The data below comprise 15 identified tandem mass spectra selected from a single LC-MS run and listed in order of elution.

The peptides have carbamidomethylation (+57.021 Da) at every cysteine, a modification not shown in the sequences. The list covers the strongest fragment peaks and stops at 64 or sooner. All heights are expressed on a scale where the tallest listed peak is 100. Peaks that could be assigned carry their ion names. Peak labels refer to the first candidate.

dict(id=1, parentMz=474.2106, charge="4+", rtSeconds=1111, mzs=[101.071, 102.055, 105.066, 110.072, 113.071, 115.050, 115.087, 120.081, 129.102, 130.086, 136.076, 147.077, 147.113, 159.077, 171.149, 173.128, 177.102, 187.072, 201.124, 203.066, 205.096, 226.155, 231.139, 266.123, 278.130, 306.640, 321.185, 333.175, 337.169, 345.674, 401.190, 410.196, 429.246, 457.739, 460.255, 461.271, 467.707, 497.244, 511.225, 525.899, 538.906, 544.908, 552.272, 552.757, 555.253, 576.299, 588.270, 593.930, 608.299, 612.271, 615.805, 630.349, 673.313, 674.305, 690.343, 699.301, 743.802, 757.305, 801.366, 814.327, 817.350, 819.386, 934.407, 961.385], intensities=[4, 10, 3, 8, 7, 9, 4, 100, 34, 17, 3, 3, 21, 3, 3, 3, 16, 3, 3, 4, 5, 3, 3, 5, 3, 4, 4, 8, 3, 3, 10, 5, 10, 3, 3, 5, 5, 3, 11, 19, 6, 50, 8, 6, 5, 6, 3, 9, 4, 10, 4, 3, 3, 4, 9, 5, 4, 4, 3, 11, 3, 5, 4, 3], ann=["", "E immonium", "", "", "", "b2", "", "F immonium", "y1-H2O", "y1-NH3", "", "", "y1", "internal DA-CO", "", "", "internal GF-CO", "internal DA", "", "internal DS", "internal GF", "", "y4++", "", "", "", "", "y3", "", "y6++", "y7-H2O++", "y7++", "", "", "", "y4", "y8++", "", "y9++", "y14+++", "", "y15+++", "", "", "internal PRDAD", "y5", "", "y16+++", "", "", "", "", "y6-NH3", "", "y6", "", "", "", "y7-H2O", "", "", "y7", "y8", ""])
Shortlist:
* GGFGPRDADSDENDKGEK (confident, 99%)

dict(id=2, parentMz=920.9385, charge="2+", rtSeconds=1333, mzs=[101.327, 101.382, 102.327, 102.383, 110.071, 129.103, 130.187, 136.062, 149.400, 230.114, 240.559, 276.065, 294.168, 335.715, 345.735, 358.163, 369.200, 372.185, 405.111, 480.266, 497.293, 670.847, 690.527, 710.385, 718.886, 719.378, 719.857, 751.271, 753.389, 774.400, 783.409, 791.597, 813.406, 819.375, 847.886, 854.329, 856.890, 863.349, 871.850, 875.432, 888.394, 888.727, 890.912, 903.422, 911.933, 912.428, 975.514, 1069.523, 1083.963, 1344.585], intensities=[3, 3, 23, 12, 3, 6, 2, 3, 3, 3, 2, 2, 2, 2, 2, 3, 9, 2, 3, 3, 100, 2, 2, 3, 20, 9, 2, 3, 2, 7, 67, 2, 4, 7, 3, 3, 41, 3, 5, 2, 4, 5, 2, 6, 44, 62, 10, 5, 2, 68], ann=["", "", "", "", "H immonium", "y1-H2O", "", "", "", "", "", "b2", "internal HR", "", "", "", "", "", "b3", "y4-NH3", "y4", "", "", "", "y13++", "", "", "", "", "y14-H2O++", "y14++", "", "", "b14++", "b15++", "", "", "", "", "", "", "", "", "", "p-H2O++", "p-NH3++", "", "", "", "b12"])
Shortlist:
* CDEPILSNRSGDHRGK (probable, 90%)

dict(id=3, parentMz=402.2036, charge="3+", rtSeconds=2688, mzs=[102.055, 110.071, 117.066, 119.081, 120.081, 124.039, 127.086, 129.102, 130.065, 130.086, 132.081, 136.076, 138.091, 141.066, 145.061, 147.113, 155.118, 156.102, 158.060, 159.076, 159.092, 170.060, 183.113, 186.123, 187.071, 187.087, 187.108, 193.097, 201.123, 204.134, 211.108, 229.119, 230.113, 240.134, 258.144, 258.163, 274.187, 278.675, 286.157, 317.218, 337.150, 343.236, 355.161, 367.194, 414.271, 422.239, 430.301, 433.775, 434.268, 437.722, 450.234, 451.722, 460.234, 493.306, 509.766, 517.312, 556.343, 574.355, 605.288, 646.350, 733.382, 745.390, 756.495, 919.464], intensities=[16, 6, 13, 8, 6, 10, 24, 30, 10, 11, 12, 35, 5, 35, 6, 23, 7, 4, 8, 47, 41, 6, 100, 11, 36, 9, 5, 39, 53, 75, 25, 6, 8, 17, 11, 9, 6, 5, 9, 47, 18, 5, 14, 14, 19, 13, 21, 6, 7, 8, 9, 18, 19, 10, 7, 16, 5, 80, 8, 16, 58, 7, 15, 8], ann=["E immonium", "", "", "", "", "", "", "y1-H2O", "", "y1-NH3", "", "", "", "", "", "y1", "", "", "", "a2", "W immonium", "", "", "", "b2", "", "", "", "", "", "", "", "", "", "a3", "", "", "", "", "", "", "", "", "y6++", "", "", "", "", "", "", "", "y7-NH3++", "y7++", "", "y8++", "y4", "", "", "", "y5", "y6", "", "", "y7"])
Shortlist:
* GEVWSEDVRK (confident, 99%)

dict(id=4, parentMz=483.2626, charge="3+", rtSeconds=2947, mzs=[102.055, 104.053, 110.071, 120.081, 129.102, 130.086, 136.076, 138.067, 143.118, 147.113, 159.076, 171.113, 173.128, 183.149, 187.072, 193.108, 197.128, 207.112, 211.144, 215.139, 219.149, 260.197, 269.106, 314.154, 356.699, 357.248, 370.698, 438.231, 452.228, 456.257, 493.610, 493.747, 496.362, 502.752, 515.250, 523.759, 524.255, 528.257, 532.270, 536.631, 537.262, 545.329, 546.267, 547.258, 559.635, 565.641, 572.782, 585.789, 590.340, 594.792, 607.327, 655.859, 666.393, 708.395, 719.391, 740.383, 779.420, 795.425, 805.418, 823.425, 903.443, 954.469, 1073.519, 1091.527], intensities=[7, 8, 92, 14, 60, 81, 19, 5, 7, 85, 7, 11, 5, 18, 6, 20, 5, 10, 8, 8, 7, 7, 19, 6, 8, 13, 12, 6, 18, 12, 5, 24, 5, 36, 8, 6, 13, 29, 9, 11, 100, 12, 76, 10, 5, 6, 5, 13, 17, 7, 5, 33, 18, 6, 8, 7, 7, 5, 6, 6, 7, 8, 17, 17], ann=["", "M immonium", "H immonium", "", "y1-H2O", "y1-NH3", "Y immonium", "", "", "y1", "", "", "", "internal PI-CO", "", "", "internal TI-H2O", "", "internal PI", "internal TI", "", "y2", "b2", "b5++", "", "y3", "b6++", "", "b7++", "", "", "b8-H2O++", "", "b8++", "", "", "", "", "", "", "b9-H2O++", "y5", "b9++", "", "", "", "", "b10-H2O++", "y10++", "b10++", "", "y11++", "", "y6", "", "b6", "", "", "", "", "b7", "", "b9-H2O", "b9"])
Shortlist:
* HMTRTIYTSPIK (confident, 99%)

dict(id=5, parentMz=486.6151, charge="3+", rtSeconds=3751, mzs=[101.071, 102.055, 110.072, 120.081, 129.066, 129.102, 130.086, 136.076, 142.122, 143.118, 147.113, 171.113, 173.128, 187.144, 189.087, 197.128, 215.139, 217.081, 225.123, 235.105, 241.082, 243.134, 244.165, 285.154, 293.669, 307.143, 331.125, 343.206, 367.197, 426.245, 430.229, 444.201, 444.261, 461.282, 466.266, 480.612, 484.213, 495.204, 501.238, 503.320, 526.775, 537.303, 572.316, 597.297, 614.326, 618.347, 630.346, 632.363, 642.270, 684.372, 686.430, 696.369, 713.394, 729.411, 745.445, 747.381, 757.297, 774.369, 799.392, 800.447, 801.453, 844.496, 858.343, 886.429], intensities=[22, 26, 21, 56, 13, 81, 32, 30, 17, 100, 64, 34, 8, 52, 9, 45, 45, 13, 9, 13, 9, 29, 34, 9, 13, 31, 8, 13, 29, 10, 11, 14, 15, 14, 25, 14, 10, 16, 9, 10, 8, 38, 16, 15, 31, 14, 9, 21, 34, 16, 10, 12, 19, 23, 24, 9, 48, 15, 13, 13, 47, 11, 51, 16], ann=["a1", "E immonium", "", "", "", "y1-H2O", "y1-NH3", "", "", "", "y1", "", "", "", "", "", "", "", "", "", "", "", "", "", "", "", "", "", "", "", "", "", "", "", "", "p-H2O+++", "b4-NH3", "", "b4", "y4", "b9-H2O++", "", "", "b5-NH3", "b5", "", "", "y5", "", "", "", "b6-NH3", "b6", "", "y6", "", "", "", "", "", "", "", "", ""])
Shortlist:
* QSREIVLEDLKK (confident, 99%)

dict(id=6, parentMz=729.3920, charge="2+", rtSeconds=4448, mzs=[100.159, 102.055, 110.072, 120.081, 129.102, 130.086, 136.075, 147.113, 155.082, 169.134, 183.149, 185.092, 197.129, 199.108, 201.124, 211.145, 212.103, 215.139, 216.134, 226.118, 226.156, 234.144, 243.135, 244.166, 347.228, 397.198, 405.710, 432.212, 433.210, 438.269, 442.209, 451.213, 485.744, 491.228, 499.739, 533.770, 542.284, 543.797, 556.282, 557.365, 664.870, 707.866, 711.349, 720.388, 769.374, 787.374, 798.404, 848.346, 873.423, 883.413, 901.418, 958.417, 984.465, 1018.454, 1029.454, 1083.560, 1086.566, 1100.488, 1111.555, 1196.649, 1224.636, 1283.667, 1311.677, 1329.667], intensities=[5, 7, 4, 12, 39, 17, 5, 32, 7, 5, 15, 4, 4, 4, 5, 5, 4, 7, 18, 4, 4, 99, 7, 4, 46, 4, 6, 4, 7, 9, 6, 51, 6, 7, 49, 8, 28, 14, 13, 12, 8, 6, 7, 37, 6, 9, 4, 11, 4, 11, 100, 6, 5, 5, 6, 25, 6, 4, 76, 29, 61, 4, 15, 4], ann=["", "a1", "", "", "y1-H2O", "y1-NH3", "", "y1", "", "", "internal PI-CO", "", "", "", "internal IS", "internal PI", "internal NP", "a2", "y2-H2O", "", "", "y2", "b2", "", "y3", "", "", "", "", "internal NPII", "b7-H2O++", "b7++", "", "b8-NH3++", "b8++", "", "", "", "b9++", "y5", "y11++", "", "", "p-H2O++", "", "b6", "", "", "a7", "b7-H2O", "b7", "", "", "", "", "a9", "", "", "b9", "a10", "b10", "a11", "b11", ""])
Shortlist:
* ELERVCNPIISK (confident, 99%)

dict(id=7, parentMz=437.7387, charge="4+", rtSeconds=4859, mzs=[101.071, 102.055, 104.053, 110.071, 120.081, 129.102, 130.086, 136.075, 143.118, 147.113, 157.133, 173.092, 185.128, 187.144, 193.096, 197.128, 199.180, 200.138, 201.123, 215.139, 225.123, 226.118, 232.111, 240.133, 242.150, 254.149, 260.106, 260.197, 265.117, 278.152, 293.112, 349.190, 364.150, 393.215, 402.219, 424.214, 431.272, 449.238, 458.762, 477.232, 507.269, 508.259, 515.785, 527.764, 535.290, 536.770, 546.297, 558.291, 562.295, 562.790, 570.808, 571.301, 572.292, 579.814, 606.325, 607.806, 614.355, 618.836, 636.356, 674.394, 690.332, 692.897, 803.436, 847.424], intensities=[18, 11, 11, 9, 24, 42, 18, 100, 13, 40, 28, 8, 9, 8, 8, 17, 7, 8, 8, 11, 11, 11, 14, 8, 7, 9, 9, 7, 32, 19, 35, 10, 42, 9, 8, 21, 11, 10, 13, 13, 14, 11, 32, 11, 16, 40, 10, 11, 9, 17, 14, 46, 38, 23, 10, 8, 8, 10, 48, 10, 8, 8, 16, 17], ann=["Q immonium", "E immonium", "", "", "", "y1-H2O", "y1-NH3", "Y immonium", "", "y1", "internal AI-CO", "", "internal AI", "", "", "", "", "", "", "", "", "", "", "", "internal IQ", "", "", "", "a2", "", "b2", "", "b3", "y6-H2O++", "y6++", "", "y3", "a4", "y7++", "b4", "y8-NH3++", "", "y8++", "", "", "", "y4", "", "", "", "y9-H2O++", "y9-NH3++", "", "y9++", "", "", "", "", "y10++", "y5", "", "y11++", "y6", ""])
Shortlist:
* YEAIIQNLEKDRQK (confident, 99%)
Likely also present: CVVHIHTPAGAAVSAMK [z=4] - b2 = 260.11 | y2 = 278.15 | y3 = 349.19 | y5 = 535.29 | y6 = 606.33 | b7 = 847.42

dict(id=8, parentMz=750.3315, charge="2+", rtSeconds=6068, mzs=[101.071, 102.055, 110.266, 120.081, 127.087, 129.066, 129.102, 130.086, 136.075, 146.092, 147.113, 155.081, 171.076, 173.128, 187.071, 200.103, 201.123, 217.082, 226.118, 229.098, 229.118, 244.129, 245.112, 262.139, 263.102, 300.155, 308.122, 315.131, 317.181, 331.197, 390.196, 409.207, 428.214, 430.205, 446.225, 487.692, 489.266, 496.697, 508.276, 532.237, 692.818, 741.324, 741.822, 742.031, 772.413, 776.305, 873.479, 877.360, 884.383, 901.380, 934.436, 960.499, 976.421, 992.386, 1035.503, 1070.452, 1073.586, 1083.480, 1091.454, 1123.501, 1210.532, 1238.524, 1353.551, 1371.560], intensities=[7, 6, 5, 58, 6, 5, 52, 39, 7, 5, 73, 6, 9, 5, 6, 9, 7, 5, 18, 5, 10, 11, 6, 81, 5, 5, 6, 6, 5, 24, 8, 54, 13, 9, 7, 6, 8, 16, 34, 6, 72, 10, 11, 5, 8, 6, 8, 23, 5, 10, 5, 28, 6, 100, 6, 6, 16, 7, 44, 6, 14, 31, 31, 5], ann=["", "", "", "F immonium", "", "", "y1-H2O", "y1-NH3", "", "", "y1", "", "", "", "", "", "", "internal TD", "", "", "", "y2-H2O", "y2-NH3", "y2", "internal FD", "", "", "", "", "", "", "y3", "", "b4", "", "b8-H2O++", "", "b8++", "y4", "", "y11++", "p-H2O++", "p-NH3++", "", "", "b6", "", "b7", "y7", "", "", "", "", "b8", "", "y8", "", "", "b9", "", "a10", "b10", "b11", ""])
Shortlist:
* DGTRWCTDVFDK (confident, 99%)

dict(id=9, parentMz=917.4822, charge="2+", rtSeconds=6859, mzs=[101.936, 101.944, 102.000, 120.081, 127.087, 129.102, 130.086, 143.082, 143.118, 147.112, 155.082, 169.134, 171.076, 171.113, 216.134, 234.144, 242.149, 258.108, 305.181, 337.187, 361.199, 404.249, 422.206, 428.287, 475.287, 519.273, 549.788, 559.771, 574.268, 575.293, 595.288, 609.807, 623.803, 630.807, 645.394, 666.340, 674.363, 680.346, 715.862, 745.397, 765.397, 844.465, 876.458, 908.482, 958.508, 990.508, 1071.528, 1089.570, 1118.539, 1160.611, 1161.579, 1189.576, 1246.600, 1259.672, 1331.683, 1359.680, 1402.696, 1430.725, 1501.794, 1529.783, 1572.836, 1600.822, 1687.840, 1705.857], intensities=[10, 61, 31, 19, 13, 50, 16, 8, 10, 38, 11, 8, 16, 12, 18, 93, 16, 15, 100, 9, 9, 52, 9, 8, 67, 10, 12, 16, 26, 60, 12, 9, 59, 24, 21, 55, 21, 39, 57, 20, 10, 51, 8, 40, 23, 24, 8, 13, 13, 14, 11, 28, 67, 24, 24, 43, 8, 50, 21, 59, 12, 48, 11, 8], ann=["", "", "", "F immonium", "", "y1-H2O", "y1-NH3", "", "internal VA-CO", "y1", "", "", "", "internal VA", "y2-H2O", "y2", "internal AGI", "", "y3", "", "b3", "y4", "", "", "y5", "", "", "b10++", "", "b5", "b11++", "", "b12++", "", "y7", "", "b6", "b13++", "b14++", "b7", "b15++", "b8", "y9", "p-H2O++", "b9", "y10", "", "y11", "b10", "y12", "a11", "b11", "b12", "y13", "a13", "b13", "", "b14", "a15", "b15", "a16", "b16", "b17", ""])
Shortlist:
* FGRVDVAVNCAGIAVASK (confident, 99%)

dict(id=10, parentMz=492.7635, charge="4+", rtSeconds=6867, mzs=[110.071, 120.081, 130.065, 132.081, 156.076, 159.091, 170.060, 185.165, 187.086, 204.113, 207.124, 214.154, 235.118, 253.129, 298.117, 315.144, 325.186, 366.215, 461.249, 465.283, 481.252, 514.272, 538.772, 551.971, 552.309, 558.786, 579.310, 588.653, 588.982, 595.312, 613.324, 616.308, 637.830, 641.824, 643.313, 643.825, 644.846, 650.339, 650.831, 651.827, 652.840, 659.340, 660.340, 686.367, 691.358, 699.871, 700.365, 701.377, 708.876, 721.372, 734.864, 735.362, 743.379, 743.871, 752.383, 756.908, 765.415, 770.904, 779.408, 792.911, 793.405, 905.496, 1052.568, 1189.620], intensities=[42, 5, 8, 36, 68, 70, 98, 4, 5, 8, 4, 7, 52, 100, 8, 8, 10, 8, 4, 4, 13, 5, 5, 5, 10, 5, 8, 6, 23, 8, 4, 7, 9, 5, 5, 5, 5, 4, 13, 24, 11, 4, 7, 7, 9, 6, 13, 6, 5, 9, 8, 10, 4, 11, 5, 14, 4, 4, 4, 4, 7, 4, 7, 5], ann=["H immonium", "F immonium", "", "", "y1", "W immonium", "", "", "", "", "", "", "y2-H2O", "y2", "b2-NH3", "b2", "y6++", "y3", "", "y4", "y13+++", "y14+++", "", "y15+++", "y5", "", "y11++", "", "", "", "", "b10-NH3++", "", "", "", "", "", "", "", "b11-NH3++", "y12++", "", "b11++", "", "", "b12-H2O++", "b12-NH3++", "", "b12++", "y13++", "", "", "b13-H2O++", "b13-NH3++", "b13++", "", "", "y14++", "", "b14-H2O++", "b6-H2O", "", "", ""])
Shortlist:
* WQIVHFHRSGAPSVLPH (confident, 99%)

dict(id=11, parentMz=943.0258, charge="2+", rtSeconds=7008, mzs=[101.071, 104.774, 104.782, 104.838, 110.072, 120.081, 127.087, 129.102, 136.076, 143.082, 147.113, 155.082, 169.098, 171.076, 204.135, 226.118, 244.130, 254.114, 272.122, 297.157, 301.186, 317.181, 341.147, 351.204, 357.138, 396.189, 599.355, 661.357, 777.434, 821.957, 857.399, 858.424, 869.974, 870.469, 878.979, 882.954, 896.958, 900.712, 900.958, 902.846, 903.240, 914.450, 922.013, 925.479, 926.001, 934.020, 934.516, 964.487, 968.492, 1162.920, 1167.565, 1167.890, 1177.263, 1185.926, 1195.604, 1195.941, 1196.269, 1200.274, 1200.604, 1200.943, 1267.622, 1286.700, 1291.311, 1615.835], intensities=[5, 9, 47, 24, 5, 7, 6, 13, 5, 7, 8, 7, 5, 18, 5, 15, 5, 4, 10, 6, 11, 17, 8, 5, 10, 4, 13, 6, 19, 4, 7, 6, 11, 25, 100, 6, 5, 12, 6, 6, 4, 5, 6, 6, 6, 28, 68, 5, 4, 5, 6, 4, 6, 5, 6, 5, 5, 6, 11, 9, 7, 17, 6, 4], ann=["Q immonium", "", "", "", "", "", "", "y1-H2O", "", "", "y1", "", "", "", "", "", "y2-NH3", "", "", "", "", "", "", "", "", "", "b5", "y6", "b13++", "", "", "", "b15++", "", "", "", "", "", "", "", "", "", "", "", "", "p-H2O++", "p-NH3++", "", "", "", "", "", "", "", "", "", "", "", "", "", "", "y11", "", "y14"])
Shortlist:
* IRSLEQRIVELSEANK (probable, 90%)

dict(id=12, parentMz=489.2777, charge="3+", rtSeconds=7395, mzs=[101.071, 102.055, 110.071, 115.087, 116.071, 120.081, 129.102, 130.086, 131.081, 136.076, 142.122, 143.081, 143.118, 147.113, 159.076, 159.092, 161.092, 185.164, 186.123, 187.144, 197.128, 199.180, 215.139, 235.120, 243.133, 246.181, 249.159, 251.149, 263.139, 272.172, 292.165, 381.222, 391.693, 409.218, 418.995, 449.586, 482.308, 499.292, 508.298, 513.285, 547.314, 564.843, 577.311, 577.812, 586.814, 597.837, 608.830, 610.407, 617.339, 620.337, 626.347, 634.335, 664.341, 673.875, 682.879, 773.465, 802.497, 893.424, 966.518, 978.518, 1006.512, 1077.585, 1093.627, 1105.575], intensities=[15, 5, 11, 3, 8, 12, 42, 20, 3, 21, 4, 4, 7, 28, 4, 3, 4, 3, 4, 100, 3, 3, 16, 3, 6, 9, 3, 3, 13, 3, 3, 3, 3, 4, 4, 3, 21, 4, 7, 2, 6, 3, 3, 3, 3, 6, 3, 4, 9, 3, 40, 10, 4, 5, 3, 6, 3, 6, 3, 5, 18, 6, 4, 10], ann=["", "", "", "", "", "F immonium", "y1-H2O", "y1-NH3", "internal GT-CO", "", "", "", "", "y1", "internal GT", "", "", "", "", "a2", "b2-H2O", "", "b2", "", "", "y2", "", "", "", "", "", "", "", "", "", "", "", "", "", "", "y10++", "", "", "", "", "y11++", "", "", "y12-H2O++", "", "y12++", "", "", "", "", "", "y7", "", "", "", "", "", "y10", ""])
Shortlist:
* TLGTGSFGRVMLVK (confident, 99%)

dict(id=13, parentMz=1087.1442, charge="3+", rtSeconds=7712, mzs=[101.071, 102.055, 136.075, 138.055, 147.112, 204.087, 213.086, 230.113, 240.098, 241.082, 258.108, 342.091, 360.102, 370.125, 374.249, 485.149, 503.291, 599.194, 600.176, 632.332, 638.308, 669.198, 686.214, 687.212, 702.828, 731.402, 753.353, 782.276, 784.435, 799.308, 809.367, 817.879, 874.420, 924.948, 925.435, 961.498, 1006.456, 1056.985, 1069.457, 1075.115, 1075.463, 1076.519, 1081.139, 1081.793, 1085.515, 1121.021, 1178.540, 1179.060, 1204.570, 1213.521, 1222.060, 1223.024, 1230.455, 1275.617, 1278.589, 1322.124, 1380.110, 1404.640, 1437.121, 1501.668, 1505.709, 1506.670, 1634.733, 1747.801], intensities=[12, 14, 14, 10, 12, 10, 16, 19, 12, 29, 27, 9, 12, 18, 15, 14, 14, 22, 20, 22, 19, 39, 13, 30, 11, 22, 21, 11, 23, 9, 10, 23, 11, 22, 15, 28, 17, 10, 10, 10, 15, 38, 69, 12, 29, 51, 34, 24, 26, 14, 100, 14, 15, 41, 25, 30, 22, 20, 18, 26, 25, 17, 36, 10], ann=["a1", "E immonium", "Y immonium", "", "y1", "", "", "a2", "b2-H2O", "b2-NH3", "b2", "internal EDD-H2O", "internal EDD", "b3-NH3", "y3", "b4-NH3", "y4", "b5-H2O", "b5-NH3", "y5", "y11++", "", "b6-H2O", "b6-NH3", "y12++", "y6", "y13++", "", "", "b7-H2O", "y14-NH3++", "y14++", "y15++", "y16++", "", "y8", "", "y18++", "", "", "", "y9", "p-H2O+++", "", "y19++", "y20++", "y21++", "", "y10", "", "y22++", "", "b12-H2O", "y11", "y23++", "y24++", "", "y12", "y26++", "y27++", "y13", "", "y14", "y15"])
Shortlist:
* QEEDDSLSDAGTYTIETEAQDTEVEEARK (confident, 99%)

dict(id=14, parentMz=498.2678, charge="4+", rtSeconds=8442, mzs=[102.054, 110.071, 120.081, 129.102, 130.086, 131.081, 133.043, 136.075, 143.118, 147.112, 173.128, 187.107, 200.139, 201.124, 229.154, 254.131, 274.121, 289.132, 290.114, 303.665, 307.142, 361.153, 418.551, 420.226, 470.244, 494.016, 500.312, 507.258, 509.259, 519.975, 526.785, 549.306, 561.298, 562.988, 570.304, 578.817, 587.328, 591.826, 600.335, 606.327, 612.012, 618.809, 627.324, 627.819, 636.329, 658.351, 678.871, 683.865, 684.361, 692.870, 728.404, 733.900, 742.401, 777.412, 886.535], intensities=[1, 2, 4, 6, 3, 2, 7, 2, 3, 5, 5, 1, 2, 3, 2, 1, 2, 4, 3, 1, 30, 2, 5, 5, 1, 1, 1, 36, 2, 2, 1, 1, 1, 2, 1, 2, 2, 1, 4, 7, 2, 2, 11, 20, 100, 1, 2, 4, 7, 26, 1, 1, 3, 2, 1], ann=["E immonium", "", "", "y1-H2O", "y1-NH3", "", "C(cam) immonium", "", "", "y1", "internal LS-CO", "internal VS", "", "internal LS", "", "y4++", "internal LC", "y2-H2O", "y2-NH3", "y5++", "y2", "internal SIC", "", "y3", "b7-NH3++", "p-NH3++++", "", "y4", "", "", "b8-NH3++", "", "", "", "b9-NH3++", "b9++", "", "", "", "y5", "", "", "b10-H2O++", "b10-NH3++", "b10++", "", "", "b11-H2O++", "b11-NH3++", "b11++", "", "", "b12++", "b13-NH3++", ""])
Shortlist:
* QIRLCRELSDLVSICK (probable, 90%)

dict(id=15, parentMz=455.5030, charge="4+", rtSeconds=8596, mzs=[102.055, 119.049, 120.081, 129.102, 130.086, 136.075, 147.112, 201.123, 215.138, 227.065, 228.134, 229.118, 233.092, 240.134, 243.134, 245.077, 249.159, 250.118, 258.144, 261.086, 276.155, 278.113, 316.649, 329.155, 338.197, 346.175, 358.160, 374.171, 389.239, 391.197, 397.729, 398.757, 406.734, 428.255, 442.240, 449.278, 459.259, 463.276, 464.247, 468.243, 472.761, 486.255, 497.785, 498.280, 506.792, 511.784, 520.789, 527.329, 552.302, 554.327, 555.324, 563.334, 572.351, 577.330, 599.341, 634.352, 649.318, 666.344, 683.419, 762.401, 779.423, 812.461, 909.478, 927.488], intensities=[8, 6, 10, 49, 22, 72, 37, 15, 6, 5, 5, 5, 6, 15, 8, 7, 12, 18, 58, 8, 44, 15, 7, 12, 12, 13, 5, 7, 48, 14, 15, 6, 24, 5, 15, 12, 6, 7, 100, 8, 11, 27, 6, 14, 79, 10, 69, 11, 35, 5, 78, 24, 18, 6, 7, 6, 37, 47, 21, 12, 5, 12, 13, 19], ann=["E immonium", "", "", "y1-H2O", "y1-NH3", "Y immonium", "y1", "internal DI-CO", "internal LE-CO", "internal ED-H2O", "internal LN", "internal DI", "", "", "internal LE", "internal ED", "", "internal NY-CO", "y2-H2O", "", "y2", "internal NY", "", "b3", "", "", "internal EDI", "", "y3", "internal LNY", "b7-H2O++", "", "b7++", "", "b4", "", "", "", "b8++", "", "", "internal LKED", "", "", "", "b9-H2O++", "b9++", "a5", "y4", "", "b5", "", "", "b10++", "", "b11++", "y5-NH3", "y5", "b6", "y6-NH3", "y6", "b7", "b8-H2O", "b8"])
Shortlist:
* DGRILKEDILNYLEK (confident, 99%)

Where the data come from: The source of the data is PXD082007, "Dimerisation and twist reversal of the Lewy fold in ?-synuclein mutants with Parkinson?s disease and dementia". The sample material stems from Homo sapiens. The sample: material: brain; extract: sarkosyl-insoluble fraction; method: label-free LC-MS/MS, Q Exactive Plus. Proteolysis: trypsin. Fragmentation | HCD.